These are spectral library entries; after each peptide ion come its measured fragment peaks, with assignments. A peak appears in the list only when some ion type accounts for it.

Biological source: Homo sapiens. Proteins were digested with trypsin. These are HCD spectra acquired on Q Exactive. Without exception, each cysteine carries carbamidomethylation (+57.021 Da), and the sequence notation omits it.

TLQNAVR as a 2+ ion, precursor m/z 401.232
72.08 22 imm V
74.06 14 a1
84.04 20 imm Q-NH3
86.10 55 imm L/I
101.07 32 imm Q
112.09 4 imm R-NH3
158.09 4 y1-NH3
175.12 25 y1
187.14 100 a2
215.14 3 b2
243.11 3 int(QN)
274.19 3 y2
314.15 3 int(QNA)
345.23 4 y3
459.27 17 y4
570.30 5 y5-NH3
587.32 29 y5
Posterior probability: 99%

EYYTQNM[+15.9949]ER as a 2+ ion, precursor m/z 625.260
101.07 1 imm Q
102.06 2 a1
136.08 100 imm Y
175.12 9 y1
230.11 3 int(TQ)
265.12 45 a2
275.10 4 b2-H2O
293.11 8 b2
304.16 4 y2
338.15 1 y5-H2O²⁺
347.15 1 y5²⁺
387.20 2 y3-CH4SO
397.67 1 y6²⁺
451.20 1 y3
501.24 10 y4-CH4SO
539.21 1 b4-H2O
565.24 12 y4
629.30 12 y5-CH4SO
693.30 9 y5
730.35 21 y6-CH4SO
794.34 13 y6
893.41 15 y7-CH4SO
957.41 4 y7
Posterior probability: 99%

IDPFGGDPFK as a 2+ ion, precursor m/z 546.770
84.08 25 imm K-NH3
86.10 100 imm L/I
88.04 4 imm D
120.08 48 imm F
129.10 26 y1-H2O
130.09 5 y1-NH3
147.11 16 y1
201.12 13 a2
217.13 31 int(PF-CO)
229.12 5 b2
245.13 20 int(PF)
294.18 5 y2
377.15 5 int(FGGD)
391.23 31 y3
474.20 19 int(PFGGD)
620.30 18 y6
767.37 21 y7
864.43 5 y8
Posterior probability: 99%

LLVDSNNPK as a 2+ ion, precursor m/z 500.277
70.07 26 imm P
72.08 16 imm V
84.08 12 imm K-NH3
86.10 100 imm L/I
88.04 3 imm D
129.10 9 y1-H2O
130.09 3 y1-NH3
147.11 8 y1
199.18 36 a2
226.16 3 y2-H2O
227.18 11 b2
244.17 31 y2
358.21 2 y3
559.28 6 y5
674.31 6 y6
773.38 8 y7
Posterior probability: 99%